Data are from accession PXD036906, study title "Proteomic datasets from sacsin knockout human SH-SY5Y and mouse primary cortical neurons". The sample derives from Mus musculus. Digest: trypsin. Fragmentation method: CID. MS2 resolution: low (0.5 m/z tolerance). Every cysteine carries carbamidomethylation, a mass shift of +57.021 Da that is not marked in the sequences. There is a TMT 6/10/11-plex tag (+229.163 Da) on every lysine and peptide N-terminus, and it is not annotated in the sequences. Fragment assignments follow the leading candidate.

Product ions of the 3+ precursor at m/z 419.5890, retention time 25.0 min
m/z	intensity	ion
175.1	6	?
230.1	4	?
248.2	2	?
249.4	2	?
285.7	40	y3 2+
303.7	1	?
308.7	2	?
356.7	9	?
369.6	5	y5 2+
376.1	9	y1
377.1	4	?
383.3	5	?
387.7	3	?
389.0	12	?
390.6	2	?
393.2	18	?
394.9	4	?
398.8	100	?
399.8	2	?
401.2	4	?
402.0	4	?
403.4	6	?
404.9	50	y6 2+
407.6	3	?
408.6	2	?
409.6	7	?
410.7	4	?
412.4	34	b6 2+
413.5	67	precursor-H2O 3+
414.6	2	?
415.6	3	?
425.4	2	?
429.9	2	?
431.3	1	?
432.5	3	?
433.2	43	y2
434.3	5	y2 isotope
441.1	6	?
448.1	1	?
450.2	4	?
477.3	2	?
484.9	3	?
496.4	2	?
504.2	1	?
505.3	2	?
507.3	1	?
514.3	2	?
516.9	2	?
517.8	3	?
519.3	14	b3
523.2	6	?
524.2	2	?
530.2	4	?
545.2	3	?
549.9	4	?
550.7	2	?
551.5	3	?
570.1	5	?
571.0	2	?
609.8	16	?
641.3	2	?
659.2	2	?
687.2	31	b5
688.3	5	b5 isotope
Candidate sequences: {"FAAPAHGK": "very strong, 99%"}
Modifications: only the fixed ones
Precursor mass error: +0.7 ppm
Explained intensity: 50%
Backbone bonds with an ion: 5 of 7
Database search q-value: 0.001
Organism: Mus musculus
Neutral mass: 1255.745 Da